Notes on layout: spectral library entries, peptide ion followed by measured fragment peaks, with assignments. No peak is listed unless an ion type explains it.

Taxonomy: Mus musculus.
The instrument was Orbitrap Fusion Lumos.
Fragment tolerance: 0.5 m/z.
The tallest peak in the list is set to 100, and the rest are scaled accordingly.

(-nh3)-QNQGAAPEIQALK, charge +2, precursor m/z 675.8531
<129.16, 16> <y1-H2O>, <147.09, 24> <y1>, <226.11, 24> <b2>, <243.17, 10> <y2-NH3>, <260.15, 8> <y2>,
<313.20, 18> <y3-H2O>, <326.23, 11> <a3>, <331.34, 10> <y3>, <337.12, 19> <b3-NH3>, <354.16, 42> <b3>,
<393.24, 7> <b4-H2O>, <394.11, 28> <b4-NH3>, <411.19, 100> <b4>, <412.20, 13> <b4 13C>, <454.15, 11> <a5>,
<459.37, 15> <y4>, <465.17, 7> <b5-NH3>, <482.23, 19> <b5>, <572.34, 15> <y5>, <798.37, 44> <y7>,
<799.36, 18> <y7 13C>, <869.45, 18> <y8>
P(correct): 99%

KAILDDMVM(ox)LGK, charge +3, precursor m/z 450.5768
<129.15, 100> <y1-H2O>, <147.10, 44> <y1>, <182.14, 21> <b2-H2O>, <200.18, 20> <b2>, <204.23, 61> <y2>,
<285.18, 29> <a3>, <295.22, 28> <b3-H2O>, <313.29, 48> <b3>, <317.24, 65> <y3>, <426.31, 32> <b4>,
<464.24, 47> <y4>, <563.33, 42> <y5>, <656.35, 61> <b6>, <657.43, 20> <b6 13C>
P(correct): 98%

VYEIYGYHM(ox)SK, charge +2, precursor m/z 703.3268
<129.14, 10> <y1-H2O>, <136.09, 100> <Imm-Y>, <147.19, 6> <y1>, <234.21, 5> <y2>, <235.18, 98> <a2>,
<263.15, 66> <b2>, <369.61, 5> <y6²⁺>, <381.19, 17> <y3>, <392.29, 30> <b3>, <393.34, 4> <b3 13C>,
<451.18, 4> <y7²⁺>, <505.17, 5> <b4>, <518.20, 17> <y4>, <668.23, 5> <b5>, <681.27, 6> <y5>,
<738.30, 14> <y6>, <739.40, 8> <y6 13C>, <901.31, 18> <y7>, <902.34, 11> <y7 13C>, <1014.45, 5> <y8>
P(correct): 99%

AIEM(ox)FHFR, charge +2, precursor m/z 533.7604
<157.14, 100> <a2 or y1-H2O>, <175.15, 68> <y1>, <185.22, 27> <b2>, <314.21, 15> <b3>, <322.19, 30> <y2>,
<442.19, 13> <y3-NH3 or y6²⁺>, <443.26, 15> <b4-H2O>, <459.31, 35> <y3>, <606.29, 33> <y4>, <607.28, 13> <y4 13C>,
<753.31, 13> <y5>, <882.33, 21> <y6>
P(correct): 99%

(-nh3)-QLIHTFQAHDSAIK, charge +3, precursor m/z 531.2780
<129.13, 76> <y1-H2O>, <130.10, 99> <y1-NH3>, <147.06, 100> <y1>, <197.13, 21> <a2>, <225.16, 14> <b2>,
<260.14, 16> <y2>, <418.44, 32> <y4>, <475.35, 48> <b4>, <476.23, 16> <b4 13C>, <559.29, 23> <y10²⁺ or b5-NH3>,
<576.35, 36> <b5>, <587.98, 91> <b10²⁺>, <628.12, 19> <y11²⁺>, <631.60, 63> <b11²⁺>, <657.81, 30> <b12-H2O²⁺>,
<666.72, 15> <b12²⁺>, <670.29, 23> <y6>, <706.37, 18> <b6-NH3>, <723.46, 18> <b6 or b13²⁺>, <741.33, 24> <y7>,
<742.39, 15> <y7 13C>, <851.41, 24> <b7>, <922.48, 30> <b8>, <923.47, 15> <b8 13C>
P(correct): 99%